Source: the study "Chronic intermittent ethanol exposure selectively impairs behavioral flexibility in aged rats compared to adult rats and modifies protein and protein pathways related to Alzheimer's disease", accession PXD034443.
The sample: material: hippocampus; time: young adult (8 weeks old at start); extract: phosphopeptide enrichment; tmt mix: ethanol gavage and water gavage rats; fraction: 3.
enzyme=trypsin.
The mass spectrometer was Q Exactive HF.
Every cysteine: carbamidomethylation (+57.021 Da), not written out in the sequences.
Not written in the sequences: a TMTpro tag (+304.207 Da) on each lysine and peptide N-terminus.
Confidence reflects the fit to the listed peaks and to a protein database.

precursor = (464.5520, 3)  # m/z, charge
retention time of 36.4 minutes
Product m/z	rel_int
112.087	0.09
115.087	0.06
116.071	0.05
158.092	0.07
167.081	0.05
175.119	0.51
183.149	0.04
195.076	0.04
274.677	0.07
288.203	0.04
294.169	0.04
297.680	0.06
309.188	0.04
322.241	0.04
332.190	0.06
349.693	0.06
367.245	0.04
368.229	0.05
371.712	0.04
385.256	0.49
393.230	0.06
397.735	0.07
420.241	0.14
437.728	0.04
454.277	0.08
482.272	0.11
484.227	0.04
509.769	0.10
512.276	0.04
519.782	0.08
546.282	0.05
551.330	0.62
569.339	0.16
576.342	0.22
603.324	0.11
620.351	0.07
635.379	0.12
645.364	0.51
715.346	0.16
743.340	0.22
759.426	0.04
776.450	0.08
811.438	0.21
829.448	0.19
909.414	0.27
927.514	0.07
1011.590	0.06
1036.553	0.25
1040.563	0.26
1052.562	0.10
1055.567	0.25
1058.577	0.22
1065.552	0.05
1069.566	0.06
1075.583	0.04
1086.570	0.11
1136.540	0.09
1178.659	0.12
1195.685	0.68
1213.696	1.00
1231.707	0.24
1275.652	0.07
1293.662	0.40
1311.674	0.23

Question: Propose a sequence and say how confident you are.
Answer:
  DRS[+79.9663]PS[+79.9663]PLR, high

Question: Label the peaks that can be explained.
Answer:
m/z 112.087: imm(R-17)
m/z 158.092: y1-17
m/z 175.119: y1
m/z 288.203: y2
m/z 367.245: y3-18
m/z 368.229: y3-17
m/z 371.712: b4-98(2+)
m/z 385.256: y3
m/z 420.241: b1
m/z 454.277: y4-98
m/z 551.330: y5-98
m/z 576.342: b2
m/z 645.364: b3-98
m/z 715.346: a3
m/z 743.340: b3
m/z 909.414: b5-98

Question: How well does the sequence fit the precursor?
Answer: Theoretical m/z 464.5517; mass error +0.7 ppm.

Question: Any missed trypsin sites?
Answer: Cleavage did not occur after R2; the total is 1.

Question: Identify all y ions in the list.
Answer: y1, y2 and y3.

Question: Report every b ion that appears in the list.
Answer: b1, b2 and b3.